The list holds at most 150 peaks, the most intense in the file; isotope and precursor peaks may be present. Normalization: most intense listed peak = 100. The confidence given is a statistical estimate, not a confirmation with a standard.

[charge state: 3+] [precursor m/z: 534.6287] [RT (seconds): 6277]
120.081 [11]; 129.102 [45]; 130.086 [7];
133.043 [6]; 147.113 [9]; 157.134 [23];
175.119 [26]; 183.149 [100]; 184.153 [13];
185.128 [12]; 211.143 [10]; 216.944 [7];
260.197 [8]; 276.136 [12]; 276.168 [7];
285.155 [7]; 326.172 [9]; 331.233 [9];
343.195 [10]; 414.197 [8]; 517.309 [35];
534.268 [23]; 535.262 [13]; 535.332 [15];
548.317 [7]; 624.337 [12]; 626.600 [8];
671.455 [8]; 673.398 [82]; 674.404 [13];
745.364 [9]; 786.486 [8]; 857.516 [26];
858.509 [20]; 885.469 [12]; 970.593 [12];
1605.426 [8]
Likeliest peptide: C[Carbamidomethyl]LASALEALGVQLTR
Match confidence: highly likely, 90%
PTMs: carbamidomethylation on C1 | Chemical formula: C68H120N20O22S | Error: +2.2 ppm | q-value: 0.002
Labelled peaks:
- y6, 673.398
- y4, 517.309
- y1, 175.119
- y8, 857.516
- y6 isotope, 674.404
- internal QLT, 343.195
- b7, 745.364
- y7, 786.486
- internal GVQ, 285.155
- y2, 276.168
- a1, 133.043

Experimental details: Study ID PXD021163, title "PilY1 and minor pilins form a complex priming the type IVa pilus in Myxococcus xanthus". The sample under study is from Myxococcus xanthus DK 1622. Recorded for this sample: strain: DK1622 derivative. Protease used: trypsin. Mass spectrometer used: Q Exactive.